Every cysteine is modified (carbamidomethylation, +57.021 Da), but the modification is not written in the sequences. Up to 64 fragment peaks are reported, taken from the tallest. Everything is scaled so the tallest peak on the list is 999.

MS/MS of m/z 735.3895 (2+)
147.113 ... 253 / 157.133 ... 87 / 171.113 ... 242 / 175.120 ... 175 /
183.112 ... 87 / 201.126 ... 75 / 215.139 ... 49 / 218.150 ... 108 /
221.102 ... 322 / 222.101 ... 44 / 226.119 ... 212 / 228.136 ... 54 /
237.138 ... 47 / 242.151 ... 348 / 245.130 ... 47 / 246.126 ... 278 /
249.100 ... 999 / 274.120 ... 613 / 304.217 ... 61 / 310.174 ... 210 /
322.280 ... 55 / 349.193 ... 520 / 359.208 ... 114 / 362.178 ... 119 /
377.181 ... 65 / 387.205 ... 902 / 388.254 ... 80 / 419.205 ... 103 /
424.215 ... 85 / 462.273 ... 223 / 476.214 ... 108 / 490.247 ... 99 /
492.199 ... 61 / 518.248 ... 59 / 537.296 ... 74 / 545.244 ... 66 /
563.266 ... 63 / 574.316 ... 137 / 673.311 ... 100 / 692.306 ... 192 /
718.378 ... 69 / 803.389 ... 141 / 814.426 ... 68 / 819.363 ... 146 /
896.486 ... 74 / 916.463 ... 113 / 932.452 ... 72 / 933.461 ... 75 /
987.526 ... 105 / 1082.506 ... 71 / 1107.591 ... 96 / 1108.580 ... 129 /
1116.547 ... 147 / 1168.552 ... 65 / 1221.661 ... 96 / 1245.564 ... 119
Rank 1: (-17.03)-QHIYQRCIQLK (fairly confident, 90%)
Mods: cyclisation to pyroglutamate on the N-terminus; Chemical formula: C65H104N20O17S; Mass error: +2.4 ppm; Backbone bonds with an ion: 4 of 10; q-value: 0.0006; Protein: Nephrocystin-1 (NPHP1, O15259); Protein positions: 43-53; Neutral mass: 1468.764 Da; Order taken from the database: Q1-H2, Y4-I8, Q9-L10
Assigned peaks: y1 = 147.113 | a2 = 221.102 | b2 = 249.100 | b3 = 362.178 | y3 = 388.254 | b7-18^2+ = 476.214 | b8 = 1082.506 | y8 = 1108.580 | y9 = 1221.661

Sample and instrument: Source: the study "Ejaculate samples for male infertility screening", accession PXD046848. Sample origin: Homo sapiens. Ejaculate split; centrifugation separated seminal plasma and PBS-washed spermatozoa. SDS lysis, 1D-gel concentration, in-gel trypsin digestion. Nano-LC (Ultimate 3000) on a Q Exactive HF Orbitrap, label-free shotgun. Sample details: material: spermatozoa; clinical group: healthy normozoospermic fertile. The peptides come from proteins digested with trypsin. The spectra were recorded on Q Exactive HF.